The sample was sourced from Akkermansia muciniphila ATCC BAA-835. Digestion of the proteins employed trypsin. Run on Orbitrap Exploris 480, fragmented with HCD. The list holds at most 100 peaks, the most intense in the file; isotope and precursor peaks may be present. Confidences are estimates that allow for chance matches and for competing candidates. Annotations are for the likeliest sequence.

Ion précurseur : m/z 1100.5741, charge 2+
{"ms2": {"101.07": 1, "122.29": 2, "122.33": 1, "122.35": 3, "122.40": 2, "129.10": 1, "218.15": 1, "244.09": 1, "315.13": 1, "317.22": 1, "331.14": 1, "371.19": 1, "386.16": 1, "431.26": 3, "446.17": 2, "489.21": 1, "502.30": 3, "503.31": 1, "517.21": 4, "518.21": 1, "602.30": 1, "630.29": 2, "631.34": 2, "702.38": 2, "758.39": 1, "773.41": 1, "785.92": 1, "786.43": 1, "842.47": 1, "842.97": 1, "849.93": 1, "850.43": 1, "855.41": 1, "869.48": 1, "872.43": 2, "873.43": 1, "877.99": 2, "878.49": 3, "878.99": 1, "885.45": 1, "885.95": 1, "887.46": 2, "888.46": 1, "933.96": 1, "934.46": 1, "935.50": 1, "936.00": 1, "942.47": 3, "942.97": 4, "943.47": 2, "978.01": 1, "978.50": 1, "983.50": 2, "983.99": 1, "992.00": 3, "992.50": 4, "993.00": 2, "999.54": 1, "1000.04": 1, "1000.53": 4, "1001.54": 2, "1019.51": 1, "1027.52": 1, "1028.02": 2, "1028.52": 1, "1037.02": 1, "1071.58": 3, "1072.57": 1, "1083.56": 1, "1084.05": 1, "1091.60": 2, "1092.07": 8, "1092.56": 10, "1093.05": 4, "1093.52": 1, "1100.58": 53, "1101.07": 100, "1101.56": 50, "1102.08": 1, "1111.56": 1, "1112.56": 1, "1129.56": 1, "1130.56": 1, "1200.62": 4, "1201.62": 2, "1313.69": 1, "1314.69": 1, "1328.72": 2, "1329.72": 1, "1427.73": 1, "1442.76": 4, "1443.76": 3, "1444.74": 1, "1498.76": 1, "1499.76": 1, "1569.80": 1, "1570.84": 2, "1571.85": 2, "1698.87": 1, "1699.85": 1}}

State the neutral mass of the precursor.
With 1.00728 as the proton mass, (m/z − 1.00728) × 2 = 2199.134 Da.

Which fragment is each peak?
101.07 [Q immonium], 129.10 [y(1)-H2O], 218.15 [y(2)], 244.09 [internal QD], 315.13 [internal QDA], 317.22 [y(3)], 331.14 [b(3)], 431.26 [y(4)], 446.17 [b(4)], 489.21 [a(5)], 502.30 [y(5)], 503.31 [y(5) isotope], 517.21 [b(5)], 518.21 [b(5) isotope], 602.30 [a(6)], 630.29 [b(6)], 631.34 [y(6)], 702.38 [y(7)], 758.39 [b(7)], 773.41 [y(8)], 785.92 [y(15)++], 842.47 [y(16)++], 842.97 [y(16)++ isotope], 849.93 [b(16)++], 850.43 [b(16)++ isotope], 855.41 [b(8)-NH3], 869.48 [y(17)-NH3++], 872.43 [b(8)], 873.43 [b(8) isotope], 877.99 [y(17)++], 878.49 [y(17)++ isotope], 878.99 [y(17)++ 2nd isotope], 885.45 [b(17)++], 885.95 [b(17)++ isotope], 887.46 [y(9)], 888.46 [y(9) isotope], 933.96 [b(18)-NH3++], 934.46 [b(18)-NH3++ isotope], 935.50 [y(18)++], 936.00 [y(18)++ isotope], 942.47 [b(18)++], 942.97 [b(18)++ isotope], 943.47 [b(18)++ 2nd isotope], 983.50 [b(9)-NH3], 992.00 [b(19)++], 992.50 [b(19)++ isotope], 993.00 [b(19)++ 2nd isotope], 999.54 [y(19)++], 1000.04 [y(19)++ isotope], 1000.53 [b(9)], 1001.54 [b(9) isotope], 1027.52 [b(20)++], 1028.02 [b(20)++ isotope], 1028.52 [b(20)++ 2nd isotope], 1071.58 [y(11)], 1072.57 [y(11) isotope], 1092.07 [precursor-NH3++], 1111.56 [b(10)-H2O], 1112.56 [b(10)-H2O isotope], 1129.56 [b(10)], 1130.56 [b(10) isotope], 1200.62 [b(11)], 1201.62 [b(11) isotope], 1313.69 [b(12)], 1314.69 [b(12) isotope], 1328.72 [y(13)], 1329.72 [y(13) isotope], 1427.73 [b(13)], 1442.76 [y(14)], 1443.76 [y(14) isotope], 1498.76 [b(14)], 1499.76 [b(14) isotope], 1569.80 [b(15)], 1570.84 [y(15)], 1571.85 [y(15) isotope], 1698.87 [b(16)]

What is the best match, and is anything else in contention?
AMQDALKNKEALNAAEANVAK
Probability correct: 0.99